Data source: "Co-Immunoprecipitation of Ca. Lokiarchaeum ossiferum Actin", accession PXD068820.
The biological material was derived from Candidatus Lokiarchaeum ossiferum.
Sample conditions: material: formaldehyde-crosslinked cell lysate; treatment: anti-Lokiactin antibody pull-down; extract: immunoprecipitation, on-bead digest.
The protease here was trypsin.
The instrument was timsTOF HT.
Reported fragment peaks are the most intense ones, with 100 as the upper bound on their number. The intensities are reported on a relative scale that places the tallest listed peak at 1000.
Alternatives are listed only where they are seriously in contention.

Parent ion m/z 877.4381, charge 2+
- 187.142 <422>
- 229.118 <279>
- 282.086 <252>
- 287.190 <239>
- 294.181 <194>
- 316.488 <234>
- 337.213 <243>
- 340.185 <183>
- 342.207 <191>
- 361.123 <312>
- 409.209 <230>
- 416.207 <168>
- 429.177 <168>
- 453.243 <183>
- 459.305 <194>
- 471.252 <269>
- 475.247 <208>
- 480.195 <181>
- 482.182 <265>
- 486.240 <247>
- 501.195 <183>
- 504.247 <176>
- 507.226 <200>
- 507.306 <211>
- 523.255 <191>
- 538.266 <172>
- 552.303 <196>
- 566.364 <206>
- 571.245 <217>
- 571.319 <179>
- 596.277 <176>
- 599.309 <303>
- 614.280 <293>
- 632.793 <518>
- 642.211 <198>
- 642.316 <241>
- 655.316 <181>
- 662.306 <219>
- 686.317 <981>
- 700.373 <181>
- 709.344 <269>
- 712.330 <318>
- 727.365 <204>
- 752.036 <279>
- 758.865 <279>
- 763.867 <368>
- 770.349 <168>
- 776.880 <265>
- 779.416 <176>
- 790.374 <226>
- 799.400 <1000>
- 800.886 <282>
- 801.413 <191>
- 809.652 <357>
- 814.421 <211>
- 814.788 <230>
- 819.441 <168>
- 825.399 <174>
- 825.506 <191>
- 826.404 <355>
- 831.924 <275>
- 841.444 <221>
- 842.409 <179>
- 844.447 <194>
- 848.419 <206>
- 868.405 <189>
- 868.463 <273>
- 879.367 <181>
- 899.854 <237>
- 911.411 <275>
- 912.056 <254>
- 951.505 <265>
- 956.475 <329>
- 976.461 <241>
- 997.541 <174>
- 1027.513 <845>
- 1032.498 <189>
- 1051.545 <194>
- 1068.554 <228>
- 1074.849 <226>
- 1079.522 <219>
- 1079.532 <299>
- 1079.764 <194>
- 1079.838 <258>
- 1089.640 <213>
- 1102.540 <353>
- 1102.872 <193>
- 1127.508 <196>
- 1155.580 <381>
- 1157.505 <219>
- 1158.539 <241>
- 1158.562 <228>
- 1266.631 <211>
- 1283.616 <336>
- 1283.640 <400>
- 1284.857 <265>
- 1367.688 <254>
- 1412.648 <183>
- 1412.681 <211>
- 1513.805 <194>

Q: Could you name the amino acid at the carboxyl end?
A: Lysine, symbol K.

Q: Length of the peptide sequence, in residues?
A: The peptide is 14 residues long.

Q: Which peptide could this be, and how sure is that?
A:
1. DLLEQQDILYNDFK (prob. 99%)

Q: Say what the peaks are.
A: y6 (799.400), y5 (686.317), y8 (1027.513), y9 (1155.580), y10 (1283.616), b5 (599.309), b2 (229.118), b4 (471.252), b6-H2O (709.344), y10(2+) (642.316), y3 (409.209), b9 (1068.554), y11 (1412.681), b6 (727.365), y2 (294.181), b9-NH3 (1051.545), b3 (342.207), y4 (523.255), b4-H2O (453.243), internal EQQD (501.195)

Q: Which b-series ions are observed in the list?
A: b2, b3, b4, b5, b6 and b9.

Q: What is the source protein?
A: Uncharacterized protein (NEF87_003298, A0ABY6HUJ2), residues 32 to 45.

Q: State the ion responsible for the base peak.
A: The identity of the m/z 799.400 peak is y6: the last 6 residues (LYNDFK), charge 1+.

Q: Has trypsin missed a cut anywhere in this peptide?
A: Missed cleavages: none.